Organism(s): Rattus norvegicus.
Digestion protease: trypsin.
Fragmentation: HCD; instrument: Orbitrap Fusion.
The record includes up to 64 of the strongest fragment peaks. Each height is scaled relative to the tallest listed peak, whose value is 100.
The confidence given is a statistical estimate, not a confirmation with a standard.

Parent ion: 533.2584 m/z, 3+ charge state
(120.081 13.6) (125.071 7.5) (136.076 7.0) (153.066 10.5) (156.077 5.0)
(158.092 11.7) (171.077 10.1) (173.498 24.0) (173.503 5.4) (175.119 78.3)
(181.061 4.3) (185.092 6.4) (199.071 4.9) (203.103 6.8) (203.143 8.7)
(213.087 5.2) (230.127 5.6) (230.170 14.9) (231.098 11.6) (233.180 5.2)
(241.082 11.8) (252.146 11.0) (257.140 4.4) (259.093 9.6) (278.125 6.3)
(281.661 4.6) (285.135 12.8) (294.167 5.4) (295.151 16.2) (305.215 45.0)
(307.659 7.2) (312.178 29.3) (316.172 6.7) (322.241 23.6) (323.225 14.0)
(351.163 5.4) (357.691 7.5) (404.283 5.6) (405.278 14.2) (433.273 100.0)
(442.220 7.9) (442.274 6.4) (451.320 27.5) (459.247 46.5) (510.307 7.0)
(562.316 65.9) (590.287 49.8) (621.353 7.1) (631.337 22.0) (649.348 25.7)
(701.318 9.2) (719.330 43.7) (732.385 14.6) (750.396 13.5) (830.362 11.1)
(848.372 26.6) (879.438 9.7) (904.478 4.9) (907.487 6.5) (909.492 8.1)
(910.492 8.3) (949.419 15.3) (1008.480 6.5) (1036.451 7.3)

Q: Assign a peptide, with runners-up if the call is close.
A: (tmtpro)-QESTEEMFHR
P(correct): 99%

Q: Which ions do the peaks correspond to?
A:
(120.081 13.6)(imm F) (125.071 7.5)(?) (136.076 7.0)(?) (153.066 10.5)(?) (156.077 5.0)(?)
(158.092 11.7)(y1-NH3) (171.077 10.1)(?) (173.498 24.0)(?) (173.503 5.4)(?) (175.119 78.3)(y1)
(181.061 4.3)(?) (185.092 6.4)(?) (199.071 4.9)(?) (203.103 6.8)(internal TE-CO) (203.143 8.7)(?)
(213.087 5.2)(internal TE-H2O) (230.127 5.6)(y3^2) (230.170 14.9)(?) (231.098 11.6)(internal TE) (233.180 5.2)(?)
(241.082 11.8)(internal EE-H2O) (252.146 11.0)(?) (257.140 4.4)(internal FH-CO) (259.093 9.6)(internal EE) (278.125 6.3)(?)
(281.661 4.6)(?) (285.135 12.8)(internal FH) (294.167 5.4)(y2-H2O) (295.151 16.2)(y2-NH3) (305.215 45.0)(intact tag)
(307.659 7.2)(?) (312.178 29.3)(y2) (316.172 6.7)(?) (322.241 23.6)(?) (323.225 14.0)(?)
(351.163 5.4)(y5-H2O^2) (357.691 7.5)(?) (404.283 5.6)(?) (405.278 14.2)(a1) (433.273 100.0)(b1)
(442.220 7.9)(y3-NH3) (442.274 6.4)(?) (451.320 27.5)(?) (459.247 46.5)(y3) (510.307 7.0)(?)
(562.316 65.9)(b2) (590.287 49.8)(y4) (621.353 7.1)(a3) (631.337 22.0)(b3-H2O) (649.348 25.7)(b3)
(701.318 9.2)(y5-H2O) (719.330 43.7)(y5) (732.385 14.6)(b4-H2O) (750.396 13.5)(b4) (830.362 11.1)(y6-H2O)
(848.372 26.6)(y6) (879.438 9.7)(b5) (904.478 4.9)(?) (907.487 6.5)(?) (909.492 8.1)(?)
(910.492 8.3)(?) (949.419 15.3)(y7) (1008.480 6.5)(b6) (1036.451 7.3)(y8)

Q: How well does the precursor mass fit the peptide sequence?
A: Calculation gives m/z 533.2582, hence an error of +0.4 ppm.